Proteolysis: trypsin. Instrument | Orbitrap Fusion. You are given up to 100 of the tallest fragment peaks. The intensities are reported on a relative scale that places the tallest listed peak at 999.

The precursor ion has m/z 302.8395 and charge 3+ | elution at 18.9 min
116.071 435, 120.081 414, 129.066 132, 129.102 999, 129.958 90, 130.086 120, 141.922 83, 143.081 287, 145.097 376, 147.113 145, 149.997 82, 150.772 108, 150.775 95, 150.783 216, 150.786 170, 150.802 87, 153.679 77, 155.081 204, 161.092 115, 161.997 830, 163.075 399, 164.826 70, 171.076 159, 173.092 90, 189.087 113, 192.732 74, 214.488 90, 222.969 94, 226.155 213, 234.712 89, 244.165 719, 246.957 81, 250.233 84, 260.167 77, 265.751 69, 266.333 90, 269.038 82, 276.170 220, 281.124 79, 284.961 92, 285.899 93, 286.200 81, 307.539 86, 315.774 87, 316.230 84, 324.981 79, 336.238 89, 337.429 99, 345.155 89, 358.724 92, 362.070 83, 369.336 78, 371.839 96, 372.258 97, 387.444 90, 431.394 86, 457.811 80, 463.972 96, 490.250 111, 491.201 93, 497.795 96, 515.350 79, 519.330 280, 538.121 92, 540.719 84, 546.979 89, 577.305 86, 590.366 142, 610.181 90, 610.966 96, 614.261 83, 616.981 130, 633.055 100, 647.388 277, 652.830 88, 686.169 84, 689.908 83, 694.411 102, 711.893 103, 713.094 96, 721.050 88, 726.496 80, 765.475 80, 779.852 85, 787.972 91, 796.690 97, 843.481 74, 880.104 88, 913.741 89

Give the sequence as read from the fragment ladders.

Since the precursor at m/z 302.8395 has charge 3+, its neutral mass is 905.497 Da.

Start at 19.018 (water plus a proton) and follow the y series from the C-terminus:
y1 147.113: +128.095 = K
y2 244.165: +97.052 = P
y3 372.258: +128.093 = K
y4 519.330: +147.072 = F
y5 590.366: +71.036 = A
y6 647.388: +57.022 = G
The whole peptide (MH+) lies 259.12 above the last y ion, matching perhaps C + R, or K + M, or M + Q (order unknown)

These singly charged ions give only part of the sequence: {259.12}GAFKPK.

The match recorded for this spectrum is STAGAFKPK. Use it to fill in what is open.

Gap 259.12 -> STA (259.117)
Peptide mass: 905.497 Da (calculated).

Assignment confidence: near certain
Ion assignments:
* 120.081 = imm F
* 129.102 = y1-H2O
* 130.086 = y1-NH3
* 147.113 = y1
* 161.092 = a2
* 171.076 = b2-H2O
* 189.087 = b2
* 226.155 = y2-H2O
* 244.165 = y2
* 260.167 = y4 2+
* 372.258 = y3
* 519.330 = y4
* 590.366 = y5
* 647.388 = y6